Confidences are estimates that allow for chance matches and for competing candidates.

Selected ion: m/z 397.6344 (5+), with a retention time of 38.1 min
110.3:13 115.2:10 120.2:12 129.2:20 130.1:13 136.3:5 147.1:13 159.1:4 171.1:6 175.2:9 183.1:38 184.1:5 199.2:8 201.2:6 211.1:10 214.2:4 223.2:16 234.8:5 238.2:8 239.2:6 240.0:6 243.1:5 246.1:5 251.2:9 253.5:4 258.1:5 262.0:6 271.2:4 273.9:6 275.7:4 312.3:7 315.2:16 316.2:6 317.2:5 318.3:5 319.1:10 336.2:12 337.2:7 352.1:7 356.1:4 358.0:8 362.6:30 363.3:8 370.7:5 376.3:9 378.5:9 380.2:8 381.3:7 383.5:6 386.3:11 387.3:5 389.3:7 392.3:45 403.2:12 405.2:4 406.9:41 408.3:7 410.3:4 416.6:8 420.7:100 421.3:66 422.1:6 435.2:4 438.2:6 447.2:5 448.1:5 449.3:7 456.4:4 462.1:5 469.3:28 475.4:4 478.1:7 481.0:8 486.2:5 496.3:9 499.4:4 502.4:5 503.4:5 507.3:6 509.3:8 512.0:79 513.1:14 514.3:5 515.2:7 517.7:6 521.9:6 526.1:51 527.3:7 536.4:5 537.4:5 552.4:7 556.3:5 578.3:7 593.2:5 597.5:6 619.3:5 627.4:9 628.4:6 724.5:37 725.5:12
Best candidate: RTGAQIRGPIPLPTHIEK - 0.99
Formula: C88H150N28O24
Precursor error: -1.1 ppm
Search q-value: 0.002
From protein: Small ribosomal subunit protein uS10 (rpsJ, A9W4Q0)
Location: 31-48
Fragment annotation: 420.7: b8^2+; 526.1: b10^2+; 392.3: b7^2+; 724.5: y6; 469.3: b9^2+; 129.2: a1 or y1-18; 315.2: b3; 147.1: y1; 110.3: Imm-H; 725.5: y6 13C; 386.3: b4; 496.3: b5-18; 627.4: y5 or b6; 509.3: y4-17; 389.3: y3

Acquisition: Origin (species): Methylorubrum extorquens PA1. The protease here was trypsin. Instrument: Orbitrap Fusion, HCD. The fragment scans are low resolution (about ±0.5 m/z).